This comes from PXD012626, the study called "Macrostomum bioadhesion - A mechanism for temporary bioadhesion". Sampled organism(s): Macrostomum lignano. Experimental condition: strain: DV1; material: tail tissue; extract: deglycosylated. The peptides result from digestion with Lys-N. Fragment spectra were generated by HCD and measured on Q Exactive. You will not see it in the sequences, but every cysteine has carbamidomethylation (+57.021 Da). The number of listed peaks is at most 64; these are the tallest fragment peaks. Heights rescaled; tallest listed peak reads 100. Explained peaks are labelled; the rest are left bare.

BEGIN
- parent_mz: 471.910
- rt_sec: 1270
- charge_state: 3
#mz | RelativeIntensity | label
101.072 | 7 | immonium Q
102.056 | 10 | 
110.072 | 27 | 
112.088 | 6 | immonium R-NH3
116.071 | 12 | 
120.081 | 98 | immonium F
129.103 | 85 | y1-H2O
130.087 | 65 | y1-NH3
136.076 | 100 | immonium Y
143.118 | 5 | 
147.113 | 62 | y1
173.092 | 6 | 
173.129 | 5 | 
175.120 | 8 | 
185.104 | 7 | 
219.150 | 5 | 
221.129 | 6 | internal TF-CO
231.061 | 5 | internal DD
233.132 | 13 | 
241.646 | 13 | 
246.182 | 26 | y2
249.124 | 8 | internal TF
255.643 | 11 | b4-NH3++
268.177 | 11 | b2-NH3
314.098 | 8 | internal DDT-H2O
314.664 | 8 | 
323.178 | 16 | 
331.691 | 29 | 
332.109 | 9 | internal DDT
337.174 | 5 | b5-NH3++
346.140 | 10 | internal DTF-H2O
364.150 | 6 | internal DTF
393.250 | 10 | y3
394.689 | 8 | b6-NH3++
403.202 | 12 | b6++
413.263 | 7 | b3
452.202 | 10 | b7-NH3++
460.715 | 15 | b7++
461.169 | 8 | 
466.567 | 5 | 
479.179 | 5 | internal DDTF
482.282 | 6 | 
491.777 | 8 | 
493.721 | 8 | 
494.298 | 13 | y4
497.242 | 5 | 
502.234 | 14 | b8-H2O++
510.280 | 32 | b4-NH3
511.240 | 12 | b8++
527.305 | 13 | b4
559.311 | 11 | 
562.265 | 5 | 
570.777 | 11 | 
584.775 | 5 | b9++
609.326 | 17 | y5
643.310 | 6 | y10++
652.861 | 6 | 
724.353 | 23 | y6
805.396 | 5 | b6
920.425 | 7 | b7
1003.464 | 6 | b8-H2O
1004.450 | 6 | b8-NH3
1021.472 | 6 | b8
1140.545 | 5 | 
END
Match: KRQNYDDTFVK
Assignment confidence: 0.99
Other candidates: nothing close
PTMs: none
Chemical formula: C62H96N18O20
Intensity explained: 76%
Backbone bonds with an ion: 9 of 10
Protein match: EF-hand domain-containing protein (BOX15_Mlig027993g1, A0A267H2Z4)
Protein positions: 29-39
Protein's organism: Macrostomum lignano